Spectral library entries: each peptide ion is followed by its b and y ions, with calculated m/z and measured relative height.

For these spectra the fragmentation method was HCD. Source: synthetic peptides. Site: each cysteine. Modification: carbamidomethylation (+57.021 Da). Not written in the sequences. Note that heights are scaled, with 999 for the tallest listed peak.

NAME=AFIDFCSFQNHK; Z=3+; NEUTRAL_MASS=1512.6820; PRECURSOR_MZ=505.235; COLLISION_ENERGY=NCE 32
147.113  135 y1+
219.113  553 b2+
284.172  212 y2+
332.197  20 b3+
337.174  23 y5++
380.690  42 y6++
398.215  233 y3+
447.224  27 b4+
460.706  487 y7++
526.273  176 y4+
534.240  777 y8++
591.753  720 y9++
648.296  494 y10++
673.342  398 y5+
721.830  72 y11++
760.374  999 y6+
920.404  691 y7+
1067.473  277 y8+
1182.500  302 y9+
$$$$

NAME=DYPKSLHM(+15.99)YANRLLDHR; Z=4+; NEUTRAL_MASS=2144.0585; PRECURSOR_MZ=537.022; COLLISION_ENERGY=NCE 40
175.119  248 y1+
279.098  26 b2+
312.178  999 y2+
330.157  6 b8+++
421.214  17 b7++
427.205  13 y3+
462.262  8 y7++
481.242  17 y11+++
497.781  22 y8++
518.937  4 y12+++
540.289  14 y4+
547.947  9 y13+++
579.312  47 y9++
590.646  13 y14+++
622.997  9 y15+++
652.830  13 y10++
653.373  16 y5+
704.361  6 b6+
721.359  14 y11++
777.902  6 y12++
821.418  14 y13++
885.465  5 y14++
$$$$

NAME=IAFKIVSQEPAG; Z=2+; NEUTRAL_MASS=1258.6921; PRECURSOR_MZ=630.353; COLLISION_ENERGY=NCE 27
147.076  67 y2+
185.128  82 b2+
244.129  999 y3+
332.197  25 b3+
373.172  69 y4+
444.271  10 b8++
460.292  46 b4+
508.792  56 b9++
557.319  46 b10++
573.376  90 b5+
588.262  55 y6+
592.837  9 b11++
672.444  250 b6+
687.331  10 y7+
759.476  55 b7+
800.415  9 y8+
887.535  126 b8+
928.510  20 y9+
1016.578  559 b9+
1075.578  65 y10+
1146.615  23 y11+
$$$$

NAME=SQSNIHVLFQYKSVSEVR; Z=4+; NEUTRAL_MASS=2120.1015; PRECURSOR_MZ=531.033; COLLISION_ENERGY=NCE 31
175.119  186 y1+
216.098  323 b2+
274.187  232 y2+
402.732  124 y7++
403.230  46 y3+
484.264  90 y8++
490.262  296 y4+
513.772  26 b9++
568.986  71 y14+++
589.330  272 y5+
607.000  42 y15+++
621.828  265 y10++
636.011  881 y16+++
659.333  93 b11++
676.362  999 y6+
678.370  435 y11++
727.904  409 y12++
796.433  341 y13++
804.457  247 y7+
852.975  42 y14++
967.521  200 y8+
1242.648  29 y10+
$$$$

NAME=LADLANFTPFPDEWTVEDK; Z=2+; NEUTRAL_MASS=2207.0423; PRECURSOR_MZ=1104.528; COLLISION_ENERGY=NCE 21
147.113  39 y1+
262.140  76 y2+
300.155  109 b3+
391.182  177 y3+
413.239  104 b4+
484.277  175 b5+
490.251  49 y4+
591.298  110 y5+
598.320  119 b6+
745.388  279 b7+
777.378  59 y6+
846.436  415 b8+
898.412  27 y15++
906.420  23 y7+
943.488  18 b9+
954.954  23 y16++
1090.557  111 b10+
1118.500  226 y9+
1265.568  32 y10+
1362.621  999 y11+
1463.669  383 y12+
1610.737  89 y13+
1724.780  99 y14+
1795.817  28 y15+
$$$$

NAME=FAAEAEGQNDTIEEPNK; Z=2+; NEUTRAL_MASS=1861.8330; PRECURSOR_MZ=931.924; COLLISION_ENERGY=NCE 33
147.113  72 y1+
219.113  650 b2+
261.156  169 y2+
290.150  437 b3+
358.208  999 y3+
419.193  168 b4+
487.251  221 y4+
490.230  95 b5+
616.294  273 y5+
619.272  50 b6+
729.378  99 y6+
830.425  133 y7+
1059.495  131 y9+
1187.554  39 y10+
1244.575  247 y11+
1373.618  128 y12+
1444.655  142 y13+
1573.698  31 y14+
$$$$

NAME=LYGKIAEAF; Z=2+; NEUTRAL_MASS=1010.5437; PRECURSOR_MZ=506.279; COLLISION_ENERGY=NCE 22
166.086  446 y1+
237.123  146 y2+
277.155  292 b2+
334.176  15 b3+
366.166  25 y3+
388.221  11 b7++
423.740  70 b8++
437.203  15 y4+
449.737  34 y8++
462.271  18 b4+
550.287  14 y5+
575.355  21 b5+
646.392  52 b6+
678.382  21 y6+
735.404  999 y7+
775.435  173 b7+
846.472  334 b8+
898.467  300 y8+
$$$$

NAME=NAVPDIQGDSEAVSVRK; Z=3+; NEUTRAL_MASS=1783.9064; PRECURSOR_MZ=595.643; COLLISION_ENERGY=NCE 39
147.113  18 y1+
186.087  875 b2+
285.156  638 b3+
303.214  76 y2+
402.282  58 y3+
489.314  387 y4+
524.275  17 y10++
588.304  35 y11++
588.383  165 y5+
644.846  62 y12++
659.420  298 y6+
702.360  43 y13++
750.886  170 y14++
788.462  121 y7+
875.495  458 y8+
990.521  140 y9+
1047.543  999 y10+
1175.601  466 y11+
1288.686  146 y12+
1403.713  138 y13+
$$$$